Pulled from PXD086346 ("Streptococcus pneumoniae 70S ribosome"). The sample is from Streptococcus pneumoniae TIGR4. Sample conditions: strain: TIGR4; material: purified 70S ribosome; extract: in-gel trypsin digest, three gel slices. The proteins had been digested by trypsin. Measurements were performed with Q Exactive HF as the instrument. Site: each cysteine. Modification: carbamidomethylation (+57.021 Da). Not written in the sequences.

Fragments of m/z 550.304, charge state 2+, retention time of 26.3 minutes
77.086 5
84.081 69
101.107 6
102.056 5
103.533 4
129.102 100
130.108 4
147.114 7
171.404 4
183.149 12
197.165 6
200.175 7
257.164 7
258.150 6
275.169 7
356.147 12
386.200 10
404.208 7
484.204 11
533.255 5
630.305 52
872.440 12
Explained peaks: 84.081 immonium K-NH3; 101.107 a1; 102.056 immonium E; 129.102 y1-H2O; 147.114 y1; 200.175 a2; 275.169 y2; 356.147 int(EPE); 386.200 y3-H2O; 404.208 y3; 484.204 int(PEEQ); 533.255 y4; 630.305 y5; 872.440 y7
Candidate peptides:
1. KVIEPEEQK (confidence 0.99)
PTMs: none | Intensity explained: 87% | Cleavages seen: 6 of 8 | From protein: DUF3042 domain-containing protein (SP_0670, A0A0H2UP36) | Location: 30-38 | Taxon: Streptococcus pneumoniae | Measured neutral mass: 1098.593 Da